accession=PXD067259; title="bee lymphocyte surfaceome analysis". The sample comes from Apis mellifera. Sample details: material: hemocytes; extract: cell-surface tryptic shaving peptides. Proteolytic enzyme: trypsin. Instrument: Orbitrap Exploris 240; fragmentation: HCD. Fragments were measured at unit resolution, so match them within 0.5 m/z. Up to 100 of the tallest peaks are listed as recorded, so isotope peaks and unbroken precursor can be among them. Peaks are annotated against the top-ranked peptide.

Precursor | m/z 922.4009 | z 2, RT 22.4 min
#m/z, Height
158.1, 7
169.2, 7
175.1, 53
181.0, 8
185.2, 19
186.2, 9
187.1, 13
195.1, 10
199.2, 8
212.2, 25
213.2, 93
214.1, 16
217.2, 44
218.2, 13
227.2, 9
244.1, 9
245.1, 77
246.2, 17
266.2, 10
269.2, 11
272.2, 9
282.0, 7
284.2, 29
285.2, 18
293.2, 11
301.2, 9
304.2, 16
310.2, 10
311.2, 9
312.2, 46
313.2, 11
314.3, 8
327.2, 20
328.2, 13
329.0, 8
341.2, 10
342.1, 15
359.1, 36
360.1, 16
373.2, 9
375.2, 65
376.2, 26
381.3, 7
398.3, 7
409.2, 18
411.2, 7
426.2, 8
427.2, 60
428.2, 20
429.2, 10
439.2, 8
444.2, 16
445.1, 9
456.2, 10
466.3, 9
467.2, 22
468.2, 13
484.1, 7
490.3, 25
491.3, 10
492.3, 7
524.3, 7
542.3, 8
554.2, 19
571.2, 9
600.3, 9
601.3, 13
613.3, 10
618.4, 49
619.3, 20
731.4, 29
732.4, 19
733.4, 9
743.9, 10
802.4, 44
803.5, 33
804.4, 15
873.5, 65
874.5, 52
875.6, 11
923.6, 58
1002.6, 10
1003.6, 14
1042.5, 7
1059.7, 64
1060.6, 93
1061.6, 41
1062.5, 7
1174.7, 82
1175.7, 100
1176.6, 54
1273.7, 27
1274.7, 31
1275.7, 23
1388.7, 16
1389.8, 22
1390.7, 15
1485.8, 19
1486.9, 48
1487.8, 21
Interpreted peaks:
y1-NH3: 158.1
y1: 175.1
a2: 217.2
b2-H2O: 227.2
b2: 245.1
y2: 304.2
b3-H2O: 341.2
b3-NH3: 342.1
b3: 359.1
y3: 375.2
b4-NH3: 439.2
b4: 456.2
y4: 490.3
y4 13C: 491.3
b5-NH3: 554.2
b5: 571.2
y5-H2O: 600.3
y5-NH3: 601.3
y5: 618.4
y5 13C: 619.3
y6: 731.4
y7: 802.4
y8: 873.5
y9: 1002.6
y10: 1059.7
y11: 1174.7
y12: 1273.7
y13: 1388.7
y14: 1485.8
Leading candidate: DENPDVDGEAAIQDAER [0.99]
PTMs: none | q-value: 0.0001 | Protein match: Annexin (LOC409533, A0A7M7TFN0) | Order not fixed by the main ion series: D1-E2